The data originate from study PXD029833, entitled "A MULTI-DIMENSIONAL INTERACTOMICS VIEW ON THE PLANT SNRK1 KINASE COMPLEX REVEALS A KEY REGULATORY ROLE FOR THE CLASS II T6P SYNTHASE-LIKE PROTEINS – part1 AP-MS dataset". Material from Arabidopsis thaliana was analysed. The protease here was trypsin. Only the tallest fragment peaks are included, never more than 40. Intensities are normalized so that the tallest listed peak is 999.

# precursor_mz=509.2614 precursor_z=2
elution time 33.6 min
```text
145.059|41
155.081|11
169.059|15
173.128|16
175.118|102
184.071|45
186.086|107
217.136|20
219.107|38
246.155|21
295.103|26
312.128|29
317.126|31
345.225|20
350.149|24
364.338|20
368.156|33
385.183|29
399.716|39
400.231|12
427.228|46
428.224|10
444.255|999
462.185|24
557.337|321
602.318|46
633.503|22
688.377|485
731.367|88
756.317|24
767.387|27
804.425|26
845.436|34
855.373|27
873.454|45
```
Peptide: GSGQMIPTAR
Reliability: 99%
Alternative assignments: -
Mods: none
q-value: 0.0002
Stretches of unproven order: G1-S2, G3-Q4, P7-T8
Peak annotations: y1+ +R 175.118; y2+ +A 246.155; y4+ +PT 444.255; y5+ +I 557.337; y6+ +M 688.377; y8+ +GQ 873.454; b2+ +GS 145.059; y4-NH3+ 427.228; y7-H2O++ 399.716; y8-H2O++ 428.224; b3-H2O+ 184.071; b4-H2O+ 312.128; int. GQ 186.086; int. GQM 317.126